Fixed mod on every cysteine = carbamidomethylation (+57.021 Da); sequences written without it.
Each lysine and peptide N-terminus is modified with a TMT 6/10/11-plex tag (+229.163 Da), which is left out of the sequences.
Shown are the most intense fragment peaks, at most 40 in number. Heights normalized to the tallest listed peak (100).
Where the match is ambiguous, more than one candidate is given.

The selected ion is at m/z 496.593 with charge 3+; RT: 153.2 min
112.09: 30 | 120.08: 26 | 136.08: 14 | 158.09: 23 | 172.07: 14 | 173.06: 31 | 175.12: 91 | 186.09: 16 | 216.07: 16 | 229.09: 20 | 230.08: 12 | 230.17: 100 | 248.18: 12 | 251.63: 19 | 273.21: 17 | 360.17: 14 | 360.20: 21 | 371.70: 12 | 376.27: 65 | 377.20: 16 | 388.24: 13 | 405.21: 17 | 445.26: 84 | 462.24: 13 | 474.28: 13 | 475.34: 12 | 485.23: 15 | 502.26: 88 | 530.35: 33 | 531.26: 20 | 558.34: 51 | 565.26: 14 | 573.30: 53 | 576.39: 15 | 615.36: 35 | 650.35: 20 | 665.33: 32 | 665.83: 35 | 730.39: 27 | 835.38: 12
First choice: GTGLGDGQAPTER
Chance of being right: 99%
Lower-ranked matches: none close
Chemical formula: C58[13C]4H103N18[15N]O23
Intensity explained: 63%
Taxon: Chlamydomonas reinhardtii
Precursor neutral mass: 1486.757 Da
Fragment matches:
m/z 230.17: cleaved tag
m/z 175.12: y1
m/z 502.26: y4
m/z 445.26: b3
m/z 573.30: y5
m/z 558.34: b4
m/z 615.36: b5
m/z 530.35: a4
m/z 173.06: int GD
m/z 112.09: imm(R-NH3)
m/z 730.39: b6
m/z 158.09: y1-NH3
m/z 251.63: y4++
m/z 405.21: y3
m/z 186.09: int GQ
m/z 485.23: y4-NH3
m/z 388.24: b2
m/z 230.08: int GDG

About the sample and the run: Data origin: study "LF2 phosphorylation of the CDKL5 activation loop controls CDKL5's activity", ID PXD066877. The origin of the sample is Chlamydomonas reinhardtii. Experimental condition: method: TMT 6-plex, Q Exactive Plus. Enzymatic digestion was performed using trypsin. Fragmentation | HCD.